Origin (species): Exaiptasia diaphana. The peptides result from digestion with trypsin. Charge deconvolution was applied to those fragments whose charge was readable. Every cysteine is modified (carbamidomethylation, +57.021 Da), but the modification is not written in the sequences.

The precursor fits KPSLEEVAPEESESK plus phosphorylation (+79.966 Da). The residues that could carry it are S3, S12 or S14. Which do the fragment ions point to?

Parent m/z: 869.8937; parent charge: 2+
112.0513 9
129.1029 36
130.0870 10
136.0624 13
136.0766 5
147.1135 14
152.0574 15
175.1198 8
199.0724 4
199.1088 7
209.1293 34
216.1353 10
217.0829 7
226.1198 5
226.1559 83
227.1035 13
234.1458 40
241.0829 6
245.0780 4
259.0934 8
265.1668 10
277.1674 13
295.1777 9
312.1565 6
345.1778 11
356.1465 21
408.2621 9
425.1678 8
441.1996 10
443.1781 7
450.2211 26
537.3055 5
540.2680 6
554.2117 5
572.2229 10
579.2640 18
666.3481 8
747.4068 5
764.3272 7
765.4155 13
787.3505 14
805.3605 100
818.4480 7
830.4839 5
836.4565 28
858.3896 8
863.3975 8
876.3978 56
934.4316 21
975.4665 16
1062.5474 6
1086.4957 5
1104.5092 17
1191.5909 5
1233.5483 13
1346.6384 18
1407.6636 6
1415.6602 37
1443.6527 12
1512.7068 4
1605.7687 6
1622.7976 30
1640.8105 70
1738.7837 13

Fits S3, not S12: y4 at 450.2211, y7 at 805.3605 and y8 at 876.3978. The ions y2 at 234.1458, y7 at 805.3605 and y8 at 876.3978 fit S3 and not S14. The residue carrying it is S3: KPS(ph)LEEVAPEESESK.

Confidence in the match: very high
Fragment annotation: 805.3605: y7, 226.1559: b2, 876.3978: y8, 234.1458: y2, 1415.6602: y13-H3PO4, 129.1029: y1-H2O, 209.1293: b2-NH3, 836.4565: b8-H3PO4, 450.2211: y4, 934.4316: b8, 356.1465: PEE internal, 579.2640: y5, 1346.6384: y12, 1104.5092: y10, 975.4665: y9, 787.3505: y7-H2O, 147.1135: y1, 1738.7837: p, 227.1035: PE internal, 765.4155: b7-H3PO4, 1233.5483: y11, 345.1778: y3-H2O, 572.2229: PEESE internal, 130.0870: y1-NH3, 216.1353: y2-H2O, 295.1777: b3-H3PO4, 408.2621: b4-H3PO4, 863.3975: b7, 259.0934: EE internal, 858.3896: y8-H2O, 666.3481: b6-H3PO4, 217.0829: ES internal, 199.1088: PE-CO internal, 764.3272: b6, 443.1781: PEES internal, 1407.6636: b13-H3PO4, 1062.5474: b10-H3PO4, 241.0829: EE-H2O internal, 1086.4957: y10-H2O, 537.3055: b5-H3PO4, 1191.5909: b11-H3PO4, 199.0724: ES-H2O internal, 1512.7068: y14-H3PO4